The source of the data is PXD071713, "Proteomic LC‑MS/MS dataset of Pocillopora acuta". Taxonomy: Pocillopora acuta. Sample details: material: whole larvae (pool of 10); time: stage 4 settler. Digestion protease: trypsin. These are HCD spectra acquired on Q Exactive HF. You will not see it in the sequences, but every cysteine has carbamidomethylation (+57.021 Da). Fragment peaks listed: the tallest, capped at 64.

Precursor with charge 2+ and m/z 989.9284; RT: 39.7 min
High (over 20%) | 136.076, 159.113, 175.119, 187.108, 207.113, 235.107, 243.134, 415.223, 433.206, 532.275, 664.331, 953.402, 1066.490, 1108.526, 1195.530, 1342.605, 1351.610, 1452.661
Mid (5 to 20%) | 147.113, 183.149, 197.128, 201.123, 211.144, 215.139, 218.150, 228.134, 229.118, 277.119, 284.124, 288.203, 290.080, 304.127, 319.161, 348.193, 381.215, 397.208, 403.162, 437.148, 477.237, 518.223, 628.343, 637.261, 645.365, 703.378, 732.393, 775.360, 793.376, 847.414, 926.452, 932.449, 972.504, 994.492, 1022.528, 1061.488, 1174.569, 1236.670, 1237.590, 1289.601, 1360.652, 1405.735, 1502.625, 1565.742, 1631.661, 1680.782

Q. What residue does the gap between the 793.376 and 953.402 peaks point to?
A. The two peaks differ by 160.026; this matches cysteine (C) with carbamidomethylation, residue mass 160.031.

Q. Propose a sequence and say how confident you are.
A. SFIECFEICEPGEYAK - 0.99

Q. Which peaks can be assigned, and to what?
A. immonium Y (136.08) | y1 (147.11) | y2-NH3 (201.12) | a2 (207.11) | int IE-CO (215.14) | y2 (218.15) | b2 (235.11) | int IE (243.13) | int FE (277.12) | int EPG (284.12) | int EC (290.08) | b3 (348.19) | y3 (381.22) | int IEC (403.16) | int ECF (437.15) | b4 (477.24) | int PGEYA (518.22) | b5 (637.26) | y6 (664.33) | y7-H2O (775.36) | y7 (793.38) | y8 (953.40) | y9 (1066.49) | y10 (1195.53) | y11 (1342.61) | y12 (1502.63) | y13 (1631.66)

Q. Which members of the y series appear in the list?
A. y1, y2, y3, y6, y7, y8, y9, y10, y11, y12 and y13.

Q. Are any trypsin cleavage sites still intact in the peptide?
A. Zero.